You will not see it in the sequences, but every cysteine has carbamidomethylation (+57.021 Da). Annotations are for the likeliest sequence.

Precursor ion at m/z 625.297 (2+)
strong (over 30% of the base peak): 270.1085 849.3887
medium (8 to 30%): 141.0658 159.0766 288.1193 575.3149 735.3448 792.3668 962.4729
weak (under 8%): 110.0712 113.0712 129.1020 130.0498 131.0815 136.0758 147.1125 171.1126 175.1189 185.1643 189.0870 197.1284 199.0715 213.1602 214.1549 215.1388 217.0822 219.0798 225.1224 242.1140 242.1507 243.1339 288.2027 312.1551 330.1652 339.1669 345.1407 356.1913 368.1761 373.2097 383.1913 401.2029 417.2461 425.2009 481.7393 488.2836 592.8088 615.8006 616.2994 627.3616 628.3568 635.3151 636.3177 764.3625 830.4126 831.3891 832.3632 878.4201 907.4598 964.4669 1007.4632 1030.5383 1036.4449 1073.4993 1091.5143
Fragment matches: [(175.1189, "y(1) +R"), (288.2027, "y(2) +I"), (417.2461, "y(3) +E"), (488.2836, "y(4) +A"), (575.3149, "y(5) +S"), (735.3448, "y(6) +C"), (368.1761, "y(6)(2+)"), (792.3668, "y(7) +G"), (849.3887, "y(8) +G"), (425.2009, "y(8)(2+)"), (962.4729, "y(9) +L"), (481.7393, "y(9)(2+)"), (1091.5143, "y(10) +E"), (159.0766, "b(2) +AS"), (288.1193, "b(3) +E"), (401.2029, "b(4) +L"), (832.3632, "y(8)-NH3"), (1073.4993, "y(10)-H2O"), (141.0658, "b(2)-H2O"), (270.1085, "b(3)-H2O"), (383.1913, "b(4)-H2O"), (131.0815, "a(2)"), (373.2097, "a(4)"), (171.1126, "int(LG)"), (189.0870, "int(SE-CO)"), (199.0715, "int(SE-H2O)"), (215.1388, "int(EL-CO)"), (217.0822, "int(SE)"), (225.1224, "int(EL-H2O)"), (243.1339, "int(EL)"), (312.1551, "int(SEL-H2O)"), (330.1652, "int(SEL)")]
Best candidate: ASELGGCSAEIR - 99%
Formula: C49H84N16O20S
Bond coverage: 10 of 11
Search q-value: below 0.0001
Precursor neutral mass: 1248.579 Da

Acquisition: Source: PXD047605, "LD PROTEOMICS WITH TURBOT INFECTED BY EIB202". The sample under study is from Scophthalmus maximus. The peptides result from digestion with trypsin. Instrument used: Q Exactive HF. Fragmentation used: HCD.